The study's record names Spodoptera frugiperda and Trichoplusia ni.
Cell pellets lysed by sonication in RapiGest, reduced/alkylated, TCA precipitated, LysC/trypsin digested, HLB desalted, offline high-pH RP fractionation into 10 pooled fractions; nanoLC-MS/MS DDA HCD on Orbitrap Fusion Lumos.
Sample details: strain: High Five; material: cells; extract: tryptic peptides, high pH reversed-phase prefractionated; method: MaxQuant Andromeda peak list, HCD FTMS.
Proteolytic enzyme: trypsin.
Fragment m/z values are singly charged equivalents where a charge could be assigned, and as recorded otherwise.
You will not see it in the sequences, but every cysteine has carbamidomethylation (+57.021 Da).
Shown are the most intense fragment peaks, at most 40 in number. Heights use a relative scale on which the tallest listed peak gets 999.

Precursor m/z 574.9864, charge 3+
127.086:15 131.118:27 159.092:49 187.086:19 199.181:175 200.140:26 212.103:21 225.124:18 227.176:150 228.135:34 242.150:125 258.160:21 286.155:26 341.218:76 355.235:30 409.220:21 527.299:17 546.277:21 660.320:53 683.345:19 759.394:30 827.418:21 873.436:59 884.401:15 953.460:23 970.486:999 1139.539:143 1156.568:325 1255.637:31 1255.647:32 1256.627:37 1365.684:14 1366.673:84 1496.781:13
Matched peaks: 409.220 = y3 +YAR | 546.277 = y4 +H | 660.320 = y5 +N | 759.394 = y6 +V | 873.436 = y7 +N | 970.486 = y8 +P | 1156.568 = y9 +W | 1255.637 = y10 +V | 1496.781 = y12 +LQ | 227.176 = b2 +IL | 953.460 = y8-NH3 | 1139.539 = y9-NH3 | 1366.673 = y11-NH3 | 199.181 = a2 | 200.140 = int(QV-CO) | 212.103 = int(PN) | 228.135 = int(QV) | 242.150 = int(LQ) | 258.160 = int(VW-CO) | 286.155 = int(VW) | 341.218 = int(LQV) | 355.235 = int(LLQ) | 527.299 = int(LQVW) | 159.092 = immonium W
Matches:
- ILLQVWPNVNHYAR [almost certain, 99%]
PTMs: none; Molecular formula: C81H123N23O19; Mass error: +0.5 ppm; Backbone bonds with an ion: 9 of 13; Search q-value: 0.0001; Species: Trichoplusia ni; Residues whose order the peaks leave open: L3-Q4, Y12-R14